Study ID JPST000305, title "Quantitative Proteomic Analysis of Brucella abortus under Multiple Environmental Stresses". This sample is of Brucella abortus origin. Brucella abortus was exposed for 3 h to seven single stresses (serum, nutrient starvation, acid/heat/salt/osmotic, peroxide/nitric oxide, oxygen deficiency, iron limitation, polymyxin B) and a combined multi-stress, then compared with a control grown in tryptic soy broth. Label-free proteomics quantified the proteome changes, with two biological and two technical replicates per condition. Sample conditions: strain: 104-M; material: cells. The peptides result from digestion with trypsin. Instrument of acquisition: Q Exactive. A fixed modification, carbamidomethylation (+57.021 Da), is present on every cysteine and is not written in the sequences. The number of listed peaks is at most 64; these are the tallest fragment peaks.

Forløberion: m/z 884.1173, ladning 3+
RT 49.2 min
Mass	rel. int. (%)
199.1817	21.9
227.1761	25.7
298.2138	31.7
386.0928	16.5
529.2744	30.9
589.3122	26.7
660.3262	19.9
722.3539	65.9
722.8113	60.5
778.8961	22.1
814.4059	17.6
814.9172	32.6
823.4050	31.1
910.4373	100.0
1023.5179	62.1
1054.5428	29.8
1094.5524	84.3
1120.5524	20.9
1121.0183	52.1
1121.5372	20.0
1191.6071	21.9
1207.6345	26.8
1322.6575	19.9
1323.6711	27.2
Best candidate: LIAIHQDASGNAHDLALSYASGVGGGR
Probability: 90%
Elemental formula: C113H180N36O38; Bonds covered: 11 of 26; Protein match: Ketol-acid reductoisomerase (NADP(+)) (ilvC, Q57CC7); Residues: 150-176; Taxon: Brucella abortus; Termini: one end was not made by the enzyme
Matched peaks:
* 199.1817 = a2
* 227.1761 = b2
* 298.2138 = b3
* 589.3122 = y7
* 722.3539 = b14++
* 778.8961 = b15++
* 814.4059 = b16++
* 823.4050 = y9
* 910.4373 = y10
* 1023.5179 = y11
* 1094.5524 = y12
* 1120.5524 = b11
* 1191.6071 = b12
* 1207.6345 = y13
* 1322.6575 = y14
* 1323.6711 = y14 M+1